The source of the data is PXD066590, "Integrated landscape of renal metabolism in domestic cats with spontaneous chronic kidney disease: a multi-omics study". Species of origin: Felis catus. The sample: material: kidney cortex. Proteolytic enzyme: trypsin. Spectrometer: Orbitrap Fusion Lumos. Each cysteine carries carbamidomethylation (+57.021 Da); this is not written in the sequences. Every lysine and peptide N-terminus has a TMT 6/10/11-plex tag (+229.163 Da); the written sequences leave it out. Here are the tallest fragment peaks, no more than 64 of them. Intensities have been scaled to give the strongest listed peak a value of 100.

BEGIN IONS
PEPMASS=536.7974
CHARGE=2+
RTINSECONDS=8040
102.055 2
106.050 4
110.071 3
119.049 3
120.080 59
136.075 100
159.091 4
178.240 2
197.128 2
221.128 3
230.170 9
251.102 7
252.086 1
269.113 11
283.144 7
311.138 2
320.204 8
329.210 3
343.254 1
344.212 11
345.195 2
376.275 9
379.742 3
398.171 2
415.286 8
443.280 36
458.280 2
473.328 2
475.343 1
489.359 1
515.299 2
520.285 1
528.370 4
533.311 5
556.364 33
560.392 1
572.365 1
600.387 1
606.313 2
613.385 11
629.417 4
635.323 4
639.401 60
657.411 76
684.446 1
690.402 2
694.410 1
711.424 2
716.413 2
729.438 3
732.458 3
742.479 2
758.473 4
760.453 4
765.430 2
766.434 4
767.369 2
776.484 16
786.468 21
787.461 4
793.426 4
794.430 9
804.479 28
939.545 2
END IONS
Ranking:
1. NVLTFYS	99%
Modified residues: only the fixed ones | Elemental formula: C48[13C]4H78N9[15N]O14 | Monoisotopic mass: 1071.5804 Da | Bonds covered: 6 of 6 | Protein: Solute carrier family 12 member 1 (SLC12A1, A0ABI7XXG8) | Measured neutral mass: 1071.580 Da
Peak identities: y1 (106.050), imm(F) (120.080), imm(Y) (136.075), whole tag (230.170), y2-18 (251.102), y2 (269.113), FY-28 internal (283.144), FY internal (311.138), b1 (344.212), y3-18 (398.171), a2 (415.286), b2 (443.280), a3 (528.370), b3 (556.364), a4 (629.417), b4-18 (639.401), b4 (657.411), a5 (776.484), b5-18 (786.468), b5-17 (787.461), b5 (804.479)